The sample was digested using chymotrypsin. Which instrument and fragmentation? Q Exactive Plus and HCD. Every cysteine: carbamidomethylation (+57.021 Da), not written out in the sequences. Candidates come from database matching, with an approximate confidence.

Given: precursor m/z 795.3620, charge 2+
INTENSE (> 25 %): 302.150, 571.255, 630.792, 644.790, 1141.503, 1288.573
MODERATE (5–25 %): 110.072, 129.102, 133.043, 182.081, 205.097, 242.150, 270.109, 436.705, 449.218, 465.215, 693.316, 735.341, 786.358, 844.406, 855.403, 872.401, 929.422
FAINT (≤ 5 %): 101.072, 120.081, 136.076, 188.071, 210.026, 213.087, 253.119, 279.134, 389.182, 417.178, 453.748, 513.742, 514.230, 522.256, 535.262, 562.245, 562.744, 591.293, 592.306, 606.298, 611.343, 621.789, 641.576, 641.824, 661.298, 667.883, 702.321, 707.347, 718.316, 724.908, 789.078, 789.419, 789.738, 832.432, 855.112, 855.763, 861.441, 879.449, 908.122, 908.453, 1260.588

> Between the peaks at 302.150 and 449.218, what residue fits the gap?
Peak-to-peak difference 147.068; matches phenylalanine (F), residue mass 147.068.

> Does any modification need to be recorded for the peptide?
No modifications to list.

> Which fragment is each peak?
- y1+, 205.10
- y2+, 302.15
- y3+, 449.22
- y5+, 661.30
- y6+, 718.32
- b4+, 535.26
- b5+, 606.30
- b6+, 735.34
- b7+, 872.40
- b7++, 436.71
- b8+, 929.42
- b8++, 465.22
- b9++, 513.74
- b10+, 1141.50
- b10++, 571.26
- b11+, 1288.57
- b11++, 644.79
- b12++, 693.32
- b10-H2O++, 562.25
- b10-NH3++, 562.74
- a6+, 707.35
- a7+, 844.41
- parent-H2O++, 786.36
- int PD, 213.09
- int GPD, 270.11
- int GPDF, 417.18
- immonium Q, 101.07
- immonium H, 110.07
- immonium F, 120.08
- immonium Y, 136.08

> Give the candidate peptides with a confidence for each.
RSYQAEHGPDFPW (99%)